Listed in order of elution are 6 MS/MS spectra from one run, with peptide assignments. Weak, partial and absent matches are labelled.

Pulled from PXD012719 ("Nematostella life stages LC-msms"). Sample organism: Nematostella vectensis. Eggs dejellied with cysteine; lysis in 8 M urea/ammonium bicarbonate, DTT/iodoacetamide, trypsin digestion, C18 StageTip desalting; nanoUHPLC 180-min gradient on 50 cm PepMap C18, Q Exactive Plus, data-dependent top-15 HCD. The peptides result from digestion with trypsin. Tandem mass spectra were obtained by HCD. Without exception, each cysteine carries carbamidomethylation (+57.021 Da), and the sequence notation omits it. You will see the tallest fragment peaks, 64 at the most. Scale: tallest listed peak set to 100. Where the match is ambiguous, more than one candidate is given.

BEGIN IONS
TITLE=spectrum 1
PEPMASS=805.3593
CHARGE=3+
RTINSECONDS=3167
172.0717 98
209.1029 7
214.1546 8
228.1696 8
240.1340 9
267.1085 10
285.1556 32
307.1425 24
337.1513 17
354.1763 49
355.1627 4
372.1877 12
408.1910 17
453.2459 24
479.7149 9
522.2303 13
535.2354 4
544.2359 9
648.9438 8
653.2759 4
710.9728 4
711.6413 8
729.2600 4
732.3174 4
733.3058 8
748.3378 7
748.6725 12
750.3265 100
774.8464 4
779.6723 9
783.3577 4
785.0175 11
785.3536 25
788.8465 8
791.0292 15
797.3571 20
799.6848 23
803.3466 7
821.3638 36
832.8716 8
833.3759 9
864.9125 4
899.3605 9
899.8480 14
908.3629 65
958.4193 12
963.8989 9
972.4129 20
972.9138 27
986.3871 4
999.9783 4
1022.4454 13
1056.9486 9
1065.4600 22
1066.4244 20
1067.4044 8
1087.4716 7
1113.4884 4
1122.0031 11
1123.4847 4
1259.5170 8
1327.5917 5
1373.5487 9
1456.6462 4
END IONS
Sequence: (carb)-QISVKPNCANGDEHAPMNTCK
Estimated probability: 90%
Mass error: -0.5 ppm
Explained intensity: 81%
From protein: Uncharacterized protein (NEMVEDRAFT_v1g247512, A7SUN8)
Neutral mass: 2413.056 Da
Order not shown by the fragments: P6-A9, G11-D12, C20-K21
Peak labels:
m/z 307.14: y2 +CK
m/z 408.19: y3 +T
m/z 522.23: y4 +N
m/z 653.28: y5 +M
m/z 750.33: y6 +P
m/z 821.36: y7 +A
m/z 958.42: y8 +H
m/z 479.71: y8²⁺
m/z 1087.47: y9 +E
m/z 544.24: y9²⁺
m/z 1259.52: y11 +GD
m/z 1373.55: y12 +N
m/z 908.36: y16²⁺
m/z 972.41: y17²⁺ +K
m/z 1065.46: y19²⁺ +SV
m/z 1122.00: y20²⁺ +I
m/z 748.34: y20³⁺
m/z 172.07: b1 +(carb)-Q
m/z 285.16: b2 +I
m/z 372.19: b3 +S
m/z 1456.65: b13
m/z 797.36: b14²⁺ +H
m/z 832.87: b15²⁺ +A
m/z 732.32: y6-H2O
m/z 733.31: y6-NH3
m/z 803.35: y7-H2O
m/z 535.24: y9-H2O²⁺
m/z 899.36: y16-H2O²⁺
m/z 899.85: y16-NH3²⁺
m/z 963.90: y17-NH3²⁺
m/z 1056.95: y19-NH3²⁺
m/z 1113.49: y20-NH3²⁺
m/z 354.18: b3-H2O
m/z 355.16: b3-NH3
m/z 453.25: b4-H2O
m/z 788.85: b14-NH3²⁺
m/z 799.68: prec-NH3³⁺
m/z 209.10: internal HA
m/z 228.17: internal VK
m/z 267.11: internal EH
m/z 748.67: y20³⁺ iso1
m/z 833.38: b15²⁺ iso1
m/z 972.91: y17²⁺ iso1

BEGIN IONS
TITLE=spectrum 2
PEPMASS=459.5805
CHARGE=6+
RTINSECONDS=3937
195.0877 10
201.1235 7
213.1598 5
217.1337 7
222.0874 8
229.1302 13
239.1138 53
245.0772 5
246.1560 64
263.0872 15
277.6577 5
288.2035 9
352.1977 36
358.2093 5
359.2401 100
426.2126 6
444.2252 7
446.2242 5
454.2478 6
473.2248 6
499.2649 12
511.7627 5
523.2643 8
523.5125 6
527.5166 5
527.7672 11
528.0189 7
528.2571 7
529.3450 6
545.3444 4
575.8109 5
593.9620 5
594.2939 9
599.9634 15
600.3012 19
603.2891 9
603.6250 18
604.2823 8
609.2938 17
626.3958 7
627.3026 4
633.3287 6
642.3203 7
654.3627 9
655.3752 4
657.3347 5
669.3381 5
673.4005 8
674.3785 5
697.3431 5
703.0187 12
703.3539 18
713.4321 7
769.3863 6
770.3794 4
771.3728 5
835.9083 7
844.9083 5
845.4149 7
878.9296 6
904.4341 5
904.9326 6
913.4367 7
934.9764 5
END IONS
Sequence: THIFTGNTDQHHIVSHVISPAVIAR as its M+2 isotope
Estimated probability: 98%
Explained intensity: 53%
From protein: Uncharacterized protein (NEMVEDRAFT_v1g247592, A7SV43)
Neutral mass: 2751.439 Da (M+2 peak)
Order not shown by the fragments: T1-H2, T5-G6, T8-S15, A21-V22, A24-R25
Peak labels:
m/z 246.16: y2 +AR
m/z 359.24: y3 +I
m/z 529.35: y5 +AV
m/z 626.40: y6 +P
m/z 713.43: y7 +S
m/z 239.11: b2 +TH
m/z 352.20: b3 +I
m/z 499.26: b4 +F
m/z 657.33: b6 +TG
m/z 771.37: b7 +N
m/z 844.91: b15²⁺
m/z 913.44: b16²⁺ +H
m/z 609.29: b16³⁺
m/z 642.32: b17³⁺ +V
m/z 229.13: y2-NH3
m/z 835.91: b15-H2O²⁺
m/z 904.43: b16-H2O²⁺
m/z 904.93: b16-NH3²⁺
m/z 201.12: internal IS
m/z 213.16: internal IV
m/z 845.41: b15²⁺ iso1

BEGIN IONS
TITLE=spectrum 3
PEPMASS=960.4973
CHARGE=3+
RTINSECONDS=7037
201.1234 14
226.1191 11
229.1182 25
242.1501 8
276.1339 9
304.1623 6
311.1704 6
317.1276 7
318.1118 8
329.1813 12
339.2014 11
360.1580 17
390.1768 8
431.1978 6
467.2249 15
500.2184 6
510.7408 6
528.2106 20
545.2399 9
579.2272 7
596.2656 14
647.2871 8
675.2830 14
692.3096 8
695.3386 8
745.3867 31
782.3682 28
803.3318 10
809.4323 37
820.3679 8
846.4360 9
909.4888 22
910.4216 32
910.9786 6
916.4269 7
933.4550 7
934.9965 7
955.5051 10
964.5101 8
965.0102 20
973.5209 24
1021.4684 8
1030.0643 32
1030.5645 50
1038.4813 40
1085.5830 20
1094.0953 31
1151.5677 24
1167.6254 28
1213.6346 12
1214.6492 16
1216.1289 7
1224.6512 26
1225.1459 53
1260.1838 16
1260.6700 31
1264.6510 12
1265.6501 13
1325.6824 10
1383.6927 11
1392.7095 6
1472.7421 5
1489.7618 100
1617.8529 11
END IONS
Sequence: LDMANFQLQSLKPQLLQQSVEYER as its M+1 isotope
Estimated probability: 99%
Explained intensity: 89%
From protein: T-complex protein 11-like protein 1 (NEMVEDRAFT_v1g241427, A7RXT1)
Neutral mass: 2878.470 Da (M+1 peak)
Order not shown by the fragments: L1-D2, S10-L11, E23-R24
Peak labels:
m/z 304.16: y2 +ER
m/z 467.22: y3 +Y
m/z 596.27: y4 +E
m/z 695.34: y5 +V
m/z 782.37: y6 +S
m/z 910.42: y7 +Q
m/z 1038.48: y8 +Q
m/z 1151.57: y9 +L
m/z 1264.65: y10 +L
m/z 1392.71: y11 +Q
m/z 1489.76: y12 +P
m/z 745.39: y12²⁺
m/z 1617.85: y13 +K
m/z 809.43: y13²⁺
m/z 909.49: y15²⁺ +SL
m/z 973.52: y16²⁺ +Q
m/z 1030.06: y17²⁺ +L
m/z 1094.10: y18²⁺ +Q
m/z 1167.63: y19²⁺ +F
m/z 1224.65: y20²⁺ +N
m/z 1260.18: y21²⁺ +A
m/z 1325.68: y22²⁺ +M
m/z 229.12: b2 +LD
m/z 360.16: b3 +M
m/z 431.20: b4 +A
m/z 545.24: b5 +N
m/z 692.31: b6 +F
m/z 820.37: b7 +Q
m/z 933.46: b8 +L
m/z 1021.47: y8-NH3
m/z 510.74: y8-H2O²⁺
m/z 1472.74: y12-NH3
m/z 964.51: y16-H2O²⁺
m/z 965.01: y16-NH3²⁺
m/z 1085.58: y18-NH3²⁺
m/z 1216.13: y20-NH3²⁺
m/z 528.21: b5-NH3
m/z 675.28: b6-NH3
m/z 803.33: b7-NH3
m/z 916.43: b8-NH3
m/z 201.12: a2
m/z 226.12: internal PQ
m/z 242.15: internal QL
m/z 276.13: internal FQ
m/z 311.17: internal LQS-H2O
m/z 317.13: internal MAN
m/z 318.11: internal DMA
m/z 329.18: internal LQS
m/z 339.20: internal PQL
m/z 390.18: internal NFQ
m/z 1030.56: y17²⁺ iso1
m/z 1225.15: y20²⁺ iso1
m/z 1265.65: y10 iso1

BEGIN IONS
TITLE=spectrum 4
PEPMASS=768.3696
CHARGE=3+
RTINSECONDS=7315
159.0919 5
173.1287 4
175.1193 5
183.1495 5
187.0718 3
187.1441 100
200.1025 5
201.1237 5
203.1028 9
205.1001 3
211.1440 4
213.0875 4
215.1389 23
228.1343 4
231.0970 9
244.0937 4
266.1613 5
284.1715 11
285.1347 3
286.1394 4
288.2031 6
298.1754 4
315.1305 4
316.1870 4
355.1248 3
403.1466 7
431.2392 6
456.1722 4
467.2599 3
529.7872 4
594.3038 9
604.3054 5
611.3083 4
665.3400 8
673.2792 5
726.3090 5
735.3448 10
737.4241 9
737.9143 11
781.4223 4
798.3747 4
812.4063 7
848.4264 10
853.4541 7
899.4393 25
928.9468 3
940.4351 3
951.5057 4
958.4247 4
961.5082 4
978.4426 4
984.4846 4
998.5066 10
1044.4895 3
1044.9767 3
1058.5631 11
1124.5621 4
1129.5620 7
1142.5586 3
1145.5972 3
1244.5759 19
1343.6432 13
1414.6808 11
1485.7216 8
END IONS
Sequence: TITEGDAQAAVDMVSFAYFHK as its M+2 isotope
Estimated probability: 99%
Explained intensity: 63%
From protein: DNA replication licensing factor MCM3 (NEMVEDRAFT_v1g215383, A7SPE9)
Neutral mass: 2302.087 Da (M+2 peak)
Order not shown by the fragments: T1-I2, E4-Q8, D12-M13, H20-K21
Peak labels:
m/z 284.17: y2 +HK
m/z 431.24: y3 +F
m/z 594.30: y4 +Y
m/z 665.34: y5 +A
m/z 812.41: y6 +F
m/z 899.44: y7 +S
m/z 998.51: y8 +V
m/z 1244.58: y10 +DM
m/z 1343.64: y11 +V
m/z 1414.68: y12 +A
m/z 1485.72: y13 +A
m/z 215.14: b2 +TI
m/z 316.19: b3 +T
m/z 266.16: y2-H2O
m/z 298.18: b3-H2O
m/z 940.44: b10-H2O
m/z 187.14: a2
m/z 187.07: internal EG
m/z 200.10: internal AQ
m/z 203.10: internal TE-CO
m/z 213.09: internal TE-H2O
m/z 231.10: internal TE
m/z 244.09: internal GDA
m/z 285.13: internal FH
m/z 286.14: internal AVD
m/z 315.13: internal DAQ
m/z 403.15: internal TEGD

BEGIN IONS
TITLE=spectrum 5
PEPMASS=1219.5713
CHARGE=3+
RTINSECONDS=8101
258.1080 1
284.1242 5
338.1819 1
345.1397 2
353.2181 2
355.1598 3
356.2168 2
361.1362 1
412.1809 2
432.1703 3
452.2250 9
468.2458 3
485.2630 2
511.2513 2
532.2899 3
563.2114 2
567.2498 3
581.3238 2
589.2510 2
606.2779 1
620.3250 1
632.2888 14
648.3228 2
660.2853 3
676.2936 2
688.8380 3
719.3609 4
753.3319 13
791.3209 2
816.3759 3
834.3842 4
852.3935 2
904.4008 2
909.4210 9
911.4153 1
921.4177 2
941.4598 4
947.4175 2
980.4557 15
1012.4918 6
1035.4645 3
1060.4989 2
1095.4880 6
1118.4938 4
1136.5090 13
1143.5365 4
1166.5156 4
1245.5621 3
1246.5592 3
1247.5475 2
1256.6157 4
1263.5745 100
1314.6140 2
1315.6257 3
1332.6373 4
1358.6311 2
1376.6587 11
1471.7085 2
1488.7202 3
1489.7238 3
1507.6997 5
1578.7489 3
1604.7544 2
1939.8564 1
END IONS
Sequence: LLEEYADSNTPVGVDLSSGEAMIPADAGVWDNYR as its M+2 isotope
Estimated probability: 99%
Explained intensity: 85%
From protein: Uncharacterized protein (NEMVEDRAFT_v1g160314, A7RLY5)
Neutral mass: 3655.692 Da (M+2 peak)
Order not shown by the fragments: L1-E3, P11-V12, G13-V14, D15-E20, Y33-R34
Peak labels:
m/z 338.18: y2 +YR
m/z 452.23: y3 +N
m/z 567.25: y4 +D
m/z 753.33: y5 +W
m/z 852.39: y6 +V
m/z 909.42: y7 +G
m/z 980.46: y8 +A
m/z 1095.49: y9 +D
m/z 1166.52: y10 +A
m/z 1263.57: y11 +P
m/z 632.29: y11²⁺
m/z 1376.66: y12 +I
m/z 688.84: y12²⁺
m/z 1507.70: y13 +M
m/z 1578.75: y14 +A
m/z 356.22: b3 +LLE
m/z 485.26: b4 +E
m/z 648.32: b5 +Y
m/z 719.36: b6 +A
m/z 834.38: b7 +D
m/z 921.42: b8 +S
m/z 1035.46: b9 +N
m/z 1136.51: b10 +T
m/z 1332.64: b12 +PV
m/z 1488.72: b14 +GV
m/z 1245.56: y11-H2O
m/z 1246.56: y11-NH3
m/z 1358.63: y12-H2O
m/z 816.38: b7-H2O
m/z 1118.49: b10-H2O
m/z 1314.61: b12-H2O
m/z 1471.71: b14-NH3
m/z 620.33: a5
m/z 258.11: internal GEA
m/z 284.12: internal PAD
m/z 345.14: internal SGEA
m/z 353.22: internal PVGV
m/z 355.16: internal PADA
m/z 361.14: internal SSGE
m/z 412.18: internal PADAG
m/z 468.25: internal PVGVD
m/z 511.25: internal PADAGV
m/z 1315.63: b12-H2O iso1
m/z 1489.72: b14 iso1

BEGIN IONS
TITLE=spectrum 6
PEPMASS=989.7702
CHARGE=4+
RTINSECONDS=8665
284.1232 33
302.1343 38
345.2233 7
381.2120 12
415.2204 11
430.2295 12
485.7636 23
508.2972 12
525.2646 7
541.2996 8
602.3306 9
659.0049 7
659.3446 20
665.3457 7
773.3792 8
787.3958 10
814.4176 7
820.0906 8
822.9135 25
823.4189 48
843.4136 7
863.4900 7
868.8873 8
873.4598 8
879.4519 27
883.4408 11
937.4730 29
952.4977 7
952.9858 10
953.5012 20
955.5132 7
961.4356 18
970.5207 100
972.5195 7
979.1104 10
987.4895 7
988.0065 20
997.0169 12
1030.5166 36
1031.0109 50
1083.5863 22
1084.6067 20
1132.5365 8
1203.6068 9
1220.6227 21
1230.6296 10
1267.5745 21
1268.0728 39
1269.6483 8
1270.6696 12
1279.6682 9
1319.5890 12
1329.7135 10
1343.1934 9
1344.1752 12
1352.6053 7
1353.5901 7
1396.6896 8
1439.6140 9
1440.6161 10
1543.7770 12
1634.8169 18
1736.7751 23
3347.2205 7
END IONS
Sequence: KNTPFLYDLVMTHALEWPSLTVQWLPDVTKPEGK as its M+2 isotope
Estimated probability: 60%
Neutral mass: 3955.052 Da (M+2 peak)
Peak labels:
m/z 430.23: y4
m/z 873.46: y8
m/z 970.52: y9 +P
m/z 485.76: y9²⁺
m/z 937.47: b16²⁺
m/z 1030.52: b17²⁺ +W
m/z 820.09: b21³⁺
m/z 1343.19: b23²⁺ +VQ
m/z 541.30: y5-NH3
m/z 952.50: y9-H2O
m/z 953.50: y9-NH3
m/z 1543.78: b13-NH3
m/z 1220.62: b21-H2O²⁺
m/z 284.12: internal PEG
m/z 1031.01: b17²⁺ iso1